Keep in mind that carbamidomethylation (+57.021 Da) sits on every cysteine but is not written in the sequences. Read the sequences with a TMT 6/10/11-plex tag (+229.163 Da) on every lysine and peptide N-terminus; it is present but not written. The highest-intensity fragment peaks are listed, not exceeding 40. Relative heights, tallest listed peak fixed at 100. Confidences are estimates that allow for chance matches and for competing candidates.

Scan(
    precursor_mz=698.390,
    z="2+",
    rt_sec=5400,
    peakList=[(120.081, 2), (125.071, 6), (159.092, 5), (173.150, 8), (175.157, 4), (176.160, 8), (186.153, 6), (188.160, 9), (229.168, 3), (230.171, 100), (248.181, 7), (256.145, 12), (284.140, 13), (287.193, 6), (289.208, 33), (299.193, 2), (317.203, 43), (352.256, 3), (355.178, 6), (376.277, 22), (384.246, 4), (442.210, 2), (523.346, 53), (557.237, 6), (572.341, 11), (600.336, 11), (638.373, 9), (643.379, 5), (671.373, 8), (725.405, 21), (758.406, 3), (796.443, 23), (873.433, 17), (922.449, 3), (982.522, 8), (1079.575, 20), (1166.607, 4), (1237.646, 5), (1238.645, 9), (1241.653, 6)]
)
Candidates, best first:
1) SPWASDFK, confident
PTMs: only the fixed ones | Theoretical neutral mass: 1394.7600 Da | Share of listed intensity explained: 82% | Bonds covered: 7 of 7 | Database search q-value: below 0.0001 | Protein's organism: Mus musculus
Annotation:
imm. F 120.081
imm. W 159.092
cleaved tag 230.171
internal-PW-CO 256.145
internal-PW 284.140
a(1) 289.208
b(1) 317.203
internal-PWA 355.178
y(1) 376.277
internal-PWAS 442.210
y(2) 523.346
internal-PWASD 557.237
a(3) 572.341
b(3) 600.336
y(3) 638.373
a(4) 643.379
b(4) 671.373
y(4) 725.405
b(5) 758.406
y(5) 796.443
b(6) 873.433
y(6) 982.522
y(7) 1079.575

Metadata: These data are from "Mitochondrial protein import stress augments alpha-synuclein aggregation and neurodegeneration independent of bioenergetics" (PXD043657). Sample from Mus musculus. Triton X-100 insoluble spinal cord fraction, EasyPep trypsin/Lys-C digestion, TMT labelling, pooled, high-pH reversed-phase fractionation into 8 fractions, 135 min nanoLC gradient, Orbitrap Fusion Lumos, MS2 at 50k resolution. The sample: material: spinal cord, Triton X-100 insoluble fraction; extract: 0.5% Triton X-100 insoluble fraction. Proteins were proteolysed with trypsin. Acquired on Orbitrap Fusion Lumos.